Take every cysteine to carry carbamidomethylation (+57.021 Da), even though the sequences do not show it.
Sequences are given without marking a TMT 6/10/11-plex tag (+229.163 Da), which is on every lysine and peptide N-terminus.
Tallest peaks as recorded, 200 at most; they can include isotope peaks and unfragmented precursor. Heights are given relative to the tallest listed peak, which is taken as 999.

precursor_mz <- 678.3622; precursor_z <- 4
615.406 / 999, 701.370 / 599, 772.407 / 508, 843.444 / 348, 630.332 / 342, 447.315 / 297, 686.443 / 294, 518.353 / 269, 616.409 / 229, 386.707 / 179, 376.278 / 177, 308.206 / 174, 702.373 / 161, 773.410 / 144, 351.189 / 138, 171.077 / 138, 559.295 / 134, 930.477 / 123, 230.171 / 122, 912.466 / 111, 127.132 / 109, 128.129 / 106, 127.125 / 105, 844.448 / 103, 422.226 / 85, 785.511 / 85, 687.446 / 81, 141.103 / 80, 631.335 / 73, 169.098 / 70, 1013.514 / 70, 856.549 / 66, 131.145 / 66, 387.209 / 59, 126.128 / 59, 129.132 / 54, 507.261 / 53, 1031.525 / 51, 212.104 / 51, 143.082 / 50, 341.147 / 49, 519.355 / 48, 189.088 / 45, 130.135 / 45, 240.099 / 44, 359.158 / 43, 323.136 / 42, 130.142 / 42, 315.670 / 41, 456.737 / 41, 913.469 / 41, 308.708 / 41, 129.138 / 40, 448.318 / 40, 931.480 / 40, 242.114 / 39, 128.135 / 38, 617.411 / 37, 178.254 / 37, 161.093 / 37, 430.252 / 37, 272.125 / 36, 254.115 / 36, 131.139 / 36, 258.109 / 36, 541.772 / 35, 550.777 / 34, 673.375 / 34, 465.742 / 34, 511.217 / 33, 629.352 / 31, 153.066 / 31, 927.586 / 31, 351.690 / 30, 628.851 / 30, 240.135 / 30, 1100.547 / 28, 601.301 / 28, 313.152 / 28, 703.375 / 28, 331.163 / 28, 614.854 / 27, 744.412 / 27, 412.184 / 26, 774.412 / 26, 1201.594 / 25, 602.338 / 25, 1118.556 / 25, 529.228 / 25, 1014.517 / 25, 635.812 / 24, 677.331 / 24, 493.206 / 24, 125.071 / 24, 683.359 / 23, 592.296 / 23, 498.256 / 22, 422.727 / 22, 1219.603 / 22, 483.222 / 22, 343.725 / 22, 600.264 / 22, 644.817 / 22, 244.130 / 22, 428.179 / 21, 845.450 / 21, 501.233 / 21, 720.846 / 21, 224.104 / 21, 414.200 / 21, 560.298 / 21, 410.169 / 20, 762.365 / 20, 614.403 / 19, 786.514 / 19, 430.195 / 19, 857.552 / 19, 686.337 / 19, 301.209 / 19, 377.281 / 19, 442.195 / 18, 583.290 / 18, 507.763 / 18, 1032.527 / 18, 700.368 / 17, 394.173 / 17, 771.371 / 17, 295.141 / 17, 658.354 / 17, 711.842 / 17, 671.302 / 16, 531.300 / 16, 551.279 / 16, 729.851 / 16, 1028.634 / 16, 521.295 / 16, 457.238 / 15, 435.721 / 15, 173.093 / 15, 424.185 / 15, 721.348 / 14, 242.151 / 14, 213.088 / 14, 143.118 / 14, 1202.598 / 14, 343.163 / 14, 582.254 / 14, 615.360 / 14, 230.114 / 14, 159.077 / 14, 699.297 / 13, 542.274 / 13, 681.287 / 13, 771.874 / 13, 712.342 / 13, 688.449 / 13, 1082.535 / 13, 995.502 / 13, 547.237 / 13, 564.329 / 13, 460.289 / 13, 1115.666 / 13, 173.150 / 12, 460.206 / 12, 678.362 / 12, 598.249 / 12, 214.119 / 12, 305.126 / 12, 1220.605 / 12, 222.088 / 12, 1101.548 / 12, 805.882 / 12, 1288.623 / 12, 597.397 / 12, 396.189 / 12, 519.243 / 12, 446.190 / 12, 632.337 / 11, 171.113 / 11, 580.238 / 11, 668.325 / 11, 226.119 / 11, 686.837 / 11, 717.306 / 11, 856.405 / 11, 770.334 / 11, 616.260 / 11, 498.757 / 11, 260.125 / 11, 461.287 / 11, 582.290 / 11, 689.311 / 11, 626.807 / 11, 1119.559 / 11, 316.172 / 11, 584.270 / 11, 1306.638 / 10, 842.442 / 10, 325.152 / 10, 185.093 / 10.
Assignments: 376.278 [y1], 447.315 [y2], 518.353 [y3], 615.406 [y4], 308.206 [y4++], 686.443 [y5], 343.725 [y5++], 785.511 [y6], 856.549 [y7], 927.586 [y8], 1028.634 [y9], 1115.666 [y10], 301.209 [b1], 430.252 [b2], 559.295 [b3], 630.332 [b4], 701.370 [b5], 772.407 [b6], 843.444 [b7], 930.477 [b8], 1031.525 [b9], 1118.556 [b10], 1219.603 [b11], 1306.638 [b12], 597.397 [y4-H2O], 683.359 [b5-H2O], 912.466 [b8-H2O], 1013.514 [b9-H2O], 1100.547 [b10-H2O], 1201.594 [b11-H2O], 1288.623 [b12-H2O], 531.300 [a3], 602.338 [a4], 673.375 [a5], 744.412 [a6], 678.362 [precursor++++], 141.103 [int. AP-CO], 143.082 [int. AA], 143.118 [int. AV-CO], 159.077 [int. AS], 161.093 [int. ST-CO], 169.098 [int. AP], 171.077 [int. ST-H2O], 171.113 [int. AV], 173.093 [int. TA], 189.088 [int. ST], 212.104 [int. AAS-H2O], 214.119 [int. AAA], 226.119 [int. TAA-H2O], 230.114 [int. AAS], 240.135 [int. APA], 242.114 [int. AST-H2O], 242.151 [int. AAV], 244.130 [int. TAA], 254.115 [int. EAA-H2O], 260.125 [int. AST], 272.125 [int. EAA], 331.163 [int. AAST], 343.163 [int. EAAA], 230.171 [whole tag], 126.128 [tag reporter], 127.125 [tag reporter], 127.132 [tag reporter], 128.129 [tag reporter], 128.135 [tag reporter], 129.132 [tag reporter], 129.138 [tag reporter], 130.135 [tag reporter], 130.142 [tag reporter], 131.139 [tag reporter], 131.145 [tag reporter], 308.708 [y4++ isotope], 377.281 [y1 isotope], 448.318 [y2 isotope], 519.355 [y3 isotope], 560.298 [b3 isotope], 616.409 [y4 isotope], 617.411 [y4 2nd isotope], 631.335 [b4 isotope], 632.337 [b4 2nd isotope], 687.446 [y5 isotope], 688.449 [y5 2nd isotope], 702.373 [b5 isotope], 703.375 [b5 2nd isotope], 773.410 [b6 isotope], 774.412 [b6 2nd isotope], 786.514 [y6 isotope], 844.448 [b7 isotope], 845.450 [b7 2nd isotope], 857.552 [y7 isotope], 913.469 [b8-H2O isotope], 931.480 [b8 isotope], 1014.517 [b9-H2O isotope], 1032.527 [b9 isotope], 1101.548 [b10-H2O isotope], 1119.559 [b10 isotope], 1202.598 [b11-H2O isotope], 1220.605 [b11 isotope]
Assignment: AEEAAAASTSTSTSTSTAAVAPAAK, 99%
Chemical formula: C107[13C]8H194N28[15N]2O44
Explained intensity: 77%
Protein's organism: Desulfitobacterium hafniense
Observed mass: 2709.420 Da

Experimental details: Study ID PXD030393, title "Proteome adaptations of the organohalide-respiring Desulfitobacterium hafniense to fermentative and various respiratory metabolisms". Sample organism: Desulfitobacterium hafniense DCB-2. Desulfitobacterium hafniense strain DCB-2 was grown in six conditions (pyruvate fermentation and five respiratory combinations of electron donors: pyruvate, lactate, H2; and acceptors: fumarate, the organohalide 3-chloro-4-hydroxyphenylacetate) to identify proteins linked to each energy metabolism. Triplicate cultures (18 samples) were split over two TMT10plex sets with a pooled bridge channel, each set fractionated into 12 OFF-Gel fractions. Sample details: strain: DCB-2; material: cells; extract: OFF-Gel peptide fraction; fraction: 02. Peptides were produced with trypsin as the protease. Measured on Orbitrap Fusion Lumos (HCD).